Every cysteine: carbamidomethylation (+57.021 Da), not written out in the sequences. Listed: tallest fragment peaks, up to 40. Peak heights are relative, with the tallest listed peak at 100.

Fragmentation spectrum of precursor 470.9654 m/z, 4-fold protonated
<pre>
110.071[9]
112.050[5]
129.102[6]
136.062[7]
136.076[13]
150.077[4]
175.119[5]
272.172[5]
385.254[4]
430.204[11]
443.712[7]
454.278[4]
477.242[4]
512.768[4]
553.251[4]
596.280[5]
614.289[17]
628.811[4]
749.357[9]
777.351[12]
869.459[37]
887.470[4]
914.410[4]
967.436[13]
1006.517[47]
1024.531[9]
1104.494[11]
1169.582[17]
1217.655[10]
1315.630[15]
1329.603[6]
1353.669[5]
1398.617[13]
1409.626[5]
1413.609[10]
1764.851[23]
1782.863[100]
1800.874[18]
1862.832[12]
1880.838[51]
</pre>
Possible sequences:
1) GSREPSYHGSRDS(+79.97)LPR, probability 0.75
2) GSREPSYHGS(+79.97)RDSLPR, probability 0.25
Protein's organism: Exaiptasia diaphana
Assignments for the leading candidate:
<pre>
110.071[9] [immonium H]
112.050[5] [none]
129.102[6] [none]
136.062[7] [none]
136.076[13] [immonium Y]
150.077[4] [none]
175.119[5] [y1]
272.172[5] [y2]
385.254[4] [y3]
430.204[11] [b4]
443.712[7] [none]
454.278[4] [y4-H3PO4]
477.242[4] [none]
512.768[4] [none]
553.251[4] [none]
596.280[5] [b6-H2O]
614.289[17] [b6]
628.811[4] [y11-H3PO4^2]
749.357[9] [a7]
777.351[12] [b7]
869.459[37] [y8-H3PO4]
887.470[4] [none]
914.410[4] [b8]
967.436[13] [y8]
1006.517[47] [y9-H3PO4]
1024.531[9] [none]
1104.494[11] [y9]
1169.582[17] [y10-H3PO4]
1217.655[10] [none]
1315.630[15] [none]
1329.603[6] [b12]
1353.669[5] [y12-H3PO4]
1398.617[13] [b13-H3PO4]
1409.626[5] [none]
1413.609[10] [none]
1764.851[23] [none]
1782.863[100] [none]
1800.874[18] [none]
1862.832[12] [none]
1880.838[51] [precursor]
</pre>

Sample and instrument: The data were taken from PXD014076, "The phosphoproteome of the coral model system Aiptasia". The material is from Exaiptasia diaphana. The digest was prepared with trypsin. Fragment m/z values are singly charged equivalents where a charge could be assigned, and as recorded otherwise.